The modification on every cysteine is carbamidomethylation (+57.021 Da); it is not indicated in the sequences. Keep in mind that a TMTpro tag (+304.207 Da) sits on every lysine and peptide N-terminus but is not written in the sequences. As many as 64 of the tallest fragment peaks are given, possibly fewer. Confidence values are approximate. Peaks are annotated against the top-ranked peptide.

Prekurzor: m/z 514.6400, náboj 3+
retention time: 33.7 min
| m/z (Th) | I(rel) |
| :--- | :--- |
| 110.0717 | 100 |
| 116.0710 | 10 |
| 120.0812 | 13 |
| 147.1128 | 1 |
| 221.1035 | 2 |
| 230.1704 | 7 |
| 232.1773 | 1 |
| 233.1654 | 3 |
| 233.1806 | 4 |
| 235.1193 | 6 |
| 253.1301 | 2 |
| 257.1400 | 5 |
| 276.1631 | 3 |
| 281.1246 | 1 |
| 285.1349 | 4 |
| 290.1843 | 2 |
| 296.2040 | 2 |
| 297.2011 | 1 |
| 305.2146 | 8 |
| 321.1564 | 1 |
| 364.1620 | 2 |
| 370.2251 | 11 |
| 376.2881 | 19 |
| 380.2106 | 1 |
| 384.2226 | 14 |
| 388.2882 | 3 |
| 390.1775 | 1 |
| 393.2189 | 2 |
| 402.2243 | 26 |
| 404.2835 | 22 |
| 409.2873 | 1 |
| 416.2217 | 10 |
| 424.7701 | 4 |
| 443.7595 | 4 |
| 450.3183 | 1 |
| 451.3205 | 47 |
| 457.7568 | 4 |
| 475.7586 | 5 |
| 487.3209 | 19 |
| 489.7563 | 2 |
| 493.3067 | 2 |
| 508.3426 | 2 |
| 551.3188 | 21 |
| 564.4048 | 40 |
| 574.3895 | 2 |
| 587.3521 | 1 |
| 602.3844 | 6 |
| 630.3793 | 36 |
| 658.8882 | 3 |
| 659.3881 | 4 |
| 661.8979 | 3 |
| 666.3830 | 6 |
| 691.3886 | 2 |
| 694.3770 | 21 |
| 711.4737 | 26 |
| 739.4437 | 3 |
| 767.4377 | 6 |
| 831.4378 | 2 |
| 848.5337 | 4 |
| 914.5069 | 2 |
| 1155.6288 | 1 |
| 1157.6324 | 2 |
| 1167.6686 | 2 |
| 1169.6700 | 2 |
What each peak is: {"451.3205": "y1", "564.4048": "y2", "711.4737": "y3", "848.5337": "y4", "424.7701": "y4++", "380.2106": "y6+++", "404.2835": "b1", "551.3188": "b2", "694.3770": "b3", "831.4378": "b4", "416.2217": "b4++", "489.7563": "b5++", "487.3209": "b2-CH4SO", "630.3793": "b3-CH4SO", "767.4377": "b4-CH4SO", "914.5069": "b5-CH4SO", "376.2881": "a1", "666.3830": "a3", "493.3067": "prec-CH4SO+++", "253.1301": "int E[Methyl]H-CO", "257.1400": "int HF-CO", "281.1246": "int E[Methyl]H", "285.1349": "int HF", "110.0717": "Imm-H", "120.0812": "Imm-F", "305.2146": "cleaved tag"}
Hits:
- VM[Oxidation]E[Methyl]HFIK 90%
Modifications: oxidation on M2 and methylation on E3 | Formula: C59[13C]14H118N12[15N]4O17S | Monoisotopic mass: 1540.8933 Da | Share of listed intensity explained: 74% | Cleavages seen: 6 of 6 | Protein: Endoplasmic reticulum chaperone BiP (HSPA5, P11021) | Location: 262-268 | Taxon: Homo sapiens | Measured neutral mass: 1540.898 Da

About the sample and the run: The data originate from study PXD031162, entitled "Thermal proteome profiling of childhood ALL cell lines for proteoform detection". This one is from Homo sapiens. Cells heated 3 min at 8 temperatures (41–63 °C), freeze-thaw lysis, soluble fraction digested with Lys-C/trypsin, TMTpro 16-plex labeled (two cell lines per set), HiRIEF fractionation (pI 3-10), nanoLC C18 on Q Exactive HF, DDA top5 HCD. The digesting enzyme was trypsin. The measurements used Q Exactive HF as the mass spectrometer and HCD for fragmentation.